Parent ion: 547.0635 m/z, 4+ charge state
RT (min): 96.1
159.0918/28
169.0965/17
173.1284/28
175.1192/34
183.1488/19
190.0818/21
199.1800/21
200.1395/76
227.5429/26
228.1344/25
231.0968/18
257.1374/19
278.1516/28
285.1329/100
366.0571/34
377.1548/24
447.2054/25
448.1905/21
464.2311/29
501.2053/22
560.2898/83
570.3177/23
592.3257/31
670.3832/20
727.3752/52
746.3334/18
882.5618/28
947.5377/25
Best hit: FHESLLKGNLVELLKWMK
Chance of being right: 90%
Modified residues: none | Error: +5.5 ppm | Matched intensity: 54% | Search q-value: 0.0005 | Protein's organism: Myxococcus xanthus
Ions assigned:
y2: 278.1516
y3: 464.2311
y4: 592.3257
y7: 947.5377
b2: 285.1329
b4: 501.2053
b6: 727.3752
b10²⁺: 570.3177
y3-NH3: 447.2054
a2: 257.1374
NL-CO internal: 200.1395
NL internal: 228.1344
imm. W: 159.0918

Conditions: This sample is of Myxococcus xanthus DK 1622 origin. Conditions of this sample: strain: DK1622 derivative. Digestion of the proteins employed trypsin. The spectra were recorded on Q Exactive.